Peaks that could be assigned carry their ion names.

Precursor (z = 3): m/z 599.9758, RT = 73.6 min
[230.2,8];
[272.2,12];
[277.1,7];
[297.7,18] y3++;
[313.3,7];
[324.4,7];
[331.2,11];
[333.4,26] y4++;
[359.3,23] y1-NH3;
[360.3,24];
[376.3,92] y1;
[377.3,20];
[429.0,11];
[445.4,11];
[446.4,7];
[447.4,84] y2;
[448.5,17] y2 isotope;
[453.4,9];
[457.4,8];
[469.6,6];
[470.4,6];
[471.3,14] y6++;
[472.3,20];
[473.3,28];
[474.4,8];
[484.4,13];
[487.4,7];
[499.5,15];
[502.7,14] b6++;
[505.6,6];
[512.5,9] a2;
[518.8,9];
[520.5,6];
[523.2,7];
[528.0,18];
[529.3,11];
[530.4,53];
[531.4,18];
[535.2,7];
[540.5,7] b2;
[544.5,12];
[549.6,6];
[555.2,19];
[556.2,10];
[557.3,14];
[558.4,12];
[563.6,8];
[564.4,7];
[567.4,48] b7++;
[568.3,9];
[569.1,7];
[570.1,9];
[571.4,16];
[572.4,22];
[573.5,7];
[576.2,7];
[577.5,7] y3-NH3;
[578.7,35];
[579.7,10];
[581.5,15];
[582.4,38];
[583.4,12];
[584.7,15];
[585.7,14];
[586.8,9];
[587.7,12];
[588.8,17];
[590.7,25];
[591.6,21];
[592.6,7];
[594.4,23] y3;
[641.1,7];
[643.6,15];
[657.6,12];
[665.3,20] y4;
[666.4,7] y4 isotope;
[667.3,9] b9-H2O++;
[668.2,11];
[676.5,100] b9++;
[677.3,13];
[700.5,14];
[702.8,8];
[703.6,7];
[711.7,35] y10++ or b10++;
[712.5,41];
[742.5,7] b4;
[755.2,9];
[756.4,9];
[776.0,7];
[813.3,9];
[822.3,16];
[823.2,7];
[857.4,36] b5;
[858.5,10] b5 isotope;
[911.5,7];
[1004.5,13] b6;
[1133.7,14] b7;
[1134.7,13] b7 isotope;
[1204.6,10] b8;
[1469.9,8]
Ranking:
- (+229.16)-FYTTDFEAM(+15.99)AK(+229.16)	0.99
Modifications: a TMT 6/10/11-plex tag on the N-terminus, oxidation on M9 and a TMT 6/10/11-plex tag on K11 | Elemental formula: C77[13C]8H126N14[15N]2O24S | Share of listed intensity explained: 40% | Bond coverage: 8 of 10 | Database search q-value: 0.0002 | Protein's organism: Synechococcus elongatus | Precursor neutral mass: 1796.906 Da

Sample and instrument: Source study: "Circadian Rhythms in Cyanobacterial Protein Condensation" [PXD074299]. Sample from Synechococcus elongatus PCC 7942 = FACHB-805. Conditions of this sample: strain: PCC 7942; time: dawn; extract: soluble supernatant fraction. Digested with trypsin. Run on Orbitrap Fusion Lumos, fragmented with CID. Fragments were measured at unit resolution, so match them within 0.5 m/z.